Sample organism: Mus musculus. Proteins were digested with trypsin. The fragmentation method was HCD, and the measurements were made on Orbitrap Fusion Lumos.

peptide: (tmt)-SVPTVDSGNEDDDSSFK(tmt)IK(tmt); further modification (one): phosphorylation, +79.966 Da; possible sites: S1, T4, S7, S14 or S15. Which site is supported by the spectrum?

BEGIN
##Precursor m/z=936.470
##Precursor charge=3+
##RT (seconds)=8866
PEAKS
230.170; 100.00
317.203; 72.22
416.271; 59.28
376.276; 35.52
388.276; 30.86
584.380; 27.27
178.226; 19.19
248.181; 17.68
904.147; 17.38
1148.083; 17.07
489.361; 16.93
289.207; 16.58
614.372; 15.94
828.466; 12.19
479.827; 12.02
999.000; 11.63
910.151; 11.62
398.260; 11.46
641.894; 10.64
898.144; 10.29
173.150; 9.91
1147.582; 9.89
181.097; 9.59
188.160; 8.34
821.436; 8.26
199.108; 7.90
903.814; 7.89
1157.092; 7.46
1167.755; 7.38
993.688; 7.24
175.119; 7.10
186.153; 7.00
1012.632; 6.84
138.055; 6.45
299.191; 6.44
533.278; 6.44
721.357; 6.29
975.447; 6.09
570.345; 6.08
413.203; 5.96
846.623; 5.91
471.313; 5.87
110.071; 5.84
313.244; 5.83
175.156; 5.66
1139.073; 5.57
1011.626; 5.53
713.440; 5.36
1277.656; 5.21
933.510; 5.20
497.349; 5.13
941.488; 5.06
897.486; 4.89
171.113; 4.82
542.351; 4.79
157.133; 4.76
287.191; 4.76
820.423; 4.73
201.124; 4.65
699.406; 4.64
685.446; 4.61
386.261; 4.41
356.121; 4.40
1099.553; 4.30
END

The site is S7: (tmt)-SVPTVDS(ph)GNEDDDSSFK(tmt)IK(tmt). ion(s): b4+ at 614.372, b5+ at 713.440 and b6+ at 828.466 | fits: S7 | does not fit: T4. Ion(s) b1+ at 317.203, b2+ at 416.271 and b4+ at 614.372: match for S7, no match for S1. For y6++ at 584.380, y7++ at 641.894 and y10++ at 821.436, S7 gives a match and placement on S14 gives none.

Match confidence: almost certain
Interpreted peaks:
y1+ 376.276
y2+ 489.361
y3+ 846.623
y4+ 993.688
y4++ 497.349
y6+ 1167.755
y6++ 584.380
y7++ 641.894
y8++ 699.406
y10++ 821.436
b1+ 317.203
b2+ 416.271
b4+ 614.372
b5+ 713.440
b6+ 828.466
y13-H3PO4++ 941.488
y14-H3PO4++ 999.000
y17-H3PO4++ 1147.582
b2-H2O+ 398.260
b7-H3PO4+ 897.486
a1+ 289.207
a2+ 388.276
a5+ 685.446
precursor-H3PO4+++ 903.814
internal-PT-CO 171.113
internal-PT-H2O 181.097
internal-PT 199.108
internal-TV 201.124
internal-PTVD 413.203
cleaved tag 230.170
precursor-H3PO4+++ iso1 904.147
y17-H3PO4++ iso1 1148.083